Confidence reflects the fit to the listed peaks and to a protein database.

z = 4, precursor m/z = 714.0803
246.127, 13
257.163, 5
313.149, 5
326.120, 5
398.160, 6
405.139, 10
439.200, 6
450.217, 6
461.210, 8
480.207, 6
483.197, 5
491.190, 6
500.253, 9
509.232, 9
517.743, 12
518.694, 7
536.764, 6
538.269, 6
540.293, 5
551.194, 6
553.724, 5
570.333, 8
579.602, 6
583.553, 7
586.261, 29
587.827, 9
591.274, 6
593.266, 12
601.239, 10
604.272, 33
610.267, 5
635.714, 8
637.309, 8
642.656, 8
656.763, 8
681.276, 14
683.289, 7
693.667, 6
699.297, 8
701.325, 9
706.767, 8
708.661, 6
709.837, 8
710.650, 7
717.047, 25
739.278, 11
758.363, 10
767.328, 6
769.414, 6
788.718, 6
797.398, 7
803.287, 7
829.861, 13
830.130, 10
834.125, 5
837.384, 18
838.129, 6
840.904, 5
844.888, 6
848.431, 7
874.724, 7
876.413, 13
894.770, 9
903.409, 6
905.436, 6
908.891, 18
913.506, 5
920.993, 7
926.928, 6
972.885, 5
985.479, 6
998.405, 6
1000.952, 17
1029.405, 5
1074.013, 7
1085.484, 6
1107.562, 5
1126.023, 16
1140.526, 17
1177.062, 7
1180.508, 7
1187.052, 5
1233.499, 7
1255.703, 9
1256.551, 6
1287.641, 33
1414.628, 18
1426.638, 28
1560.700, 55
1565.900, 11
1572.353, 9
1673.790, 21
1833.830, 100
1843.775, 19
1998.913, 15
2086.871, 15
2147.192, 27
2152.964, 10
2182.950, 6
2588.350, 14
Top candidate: unassigned
Precursor neutral mass: 2852.292 Da

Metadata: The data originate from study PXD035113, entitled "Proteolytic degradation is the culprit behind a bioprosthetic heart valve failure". This one is from Homo sapiens. Protease for the digest: trypsin. Instrument | maXis.